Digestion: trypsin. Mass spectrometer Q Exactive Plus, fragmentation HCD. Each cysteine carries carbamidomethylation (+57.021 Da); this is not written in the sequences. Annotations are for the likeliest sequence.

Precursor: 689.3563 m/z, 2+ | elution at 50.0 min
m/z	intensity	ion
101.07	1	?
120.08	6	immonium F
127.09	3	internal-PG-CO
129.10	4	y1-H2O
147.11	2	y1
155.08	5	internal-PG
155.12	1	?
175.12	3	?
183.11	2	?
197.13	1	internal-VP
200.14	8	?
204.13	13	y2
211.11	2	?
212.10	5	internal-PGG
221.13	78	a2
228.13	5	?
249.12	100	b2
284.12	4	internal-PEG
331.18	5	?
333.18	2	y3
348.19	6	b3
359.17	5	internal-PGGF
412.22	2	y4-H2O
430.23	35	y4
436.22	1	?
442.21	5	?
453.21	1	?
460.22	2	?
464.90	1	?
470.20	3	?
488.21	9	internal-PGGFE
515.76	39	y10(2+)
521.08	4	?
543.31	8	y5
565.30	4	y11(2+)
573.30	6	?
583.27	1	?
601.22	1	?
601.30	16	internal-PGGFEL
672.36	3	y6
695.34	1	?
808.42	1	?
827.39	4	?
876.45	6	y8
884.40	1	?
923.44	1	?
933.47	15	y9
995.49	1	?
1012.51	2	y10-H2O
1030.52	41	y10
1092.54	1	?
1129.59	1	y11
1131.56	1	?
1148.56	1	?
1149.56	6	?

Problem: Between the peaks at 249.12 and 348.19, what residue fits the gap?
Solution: The gap is 99.07, which matches valine (V), residue mass 99.07.

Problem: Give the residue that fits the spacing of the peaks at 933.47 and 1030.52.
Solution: The match is proline (P): gap 97.05, residue mass 97.05.

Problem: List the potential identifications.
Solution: TFVPGGFELPEGK 0.99